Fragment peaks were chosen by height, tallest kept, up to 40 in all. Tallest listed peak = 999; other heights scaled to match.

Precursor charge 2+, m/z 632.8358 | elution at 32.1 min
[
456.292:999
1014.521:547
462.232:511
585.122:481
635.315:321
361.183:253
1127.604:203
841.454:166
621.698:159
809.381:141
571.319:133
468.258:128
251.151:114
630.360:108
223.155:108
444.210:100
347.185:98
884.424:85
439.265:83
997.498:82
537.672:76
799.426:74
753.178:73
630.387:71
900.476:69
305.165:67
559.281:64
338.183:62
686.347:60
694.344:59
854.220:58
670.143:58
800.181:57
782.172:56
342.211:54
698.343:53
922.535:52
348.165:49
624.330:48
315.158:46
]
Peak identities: y4 (456.29) | y5 +D (571.32) | y6 +D (686.35) | y7 +L (799.43) | y8 +T (900.48) | y9 +N (1014.52) | y10 +L (1127.60) | b2 +HL (251.15) | b6 (694.34) | b7 +D (809.38) | y3-NH3 (342.21) | y4-NH3 (439.27) | y9-NH3 (997.50) | b3-H2O (347.19) | b3-NH3 (348.17) | a2 (223.16) | prec-NH3++ (624.33) | NTLD internal (444.21)
Suggested sequence: HLNTLDDPLAR
Confidence in the match: 99%
PTMs: none
Explained intensity: 50%
Source protein: Katanin p60 ATPase-containing subunit A1 (AAA1, Q9SEX2)
Stretches of unproven order: P8-R11

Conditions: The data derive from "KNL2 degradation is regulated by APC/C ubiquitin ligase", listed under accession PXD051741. Sample from Arabidopsis thaliana. Digest: trypsin. Note that the instrument was maXis.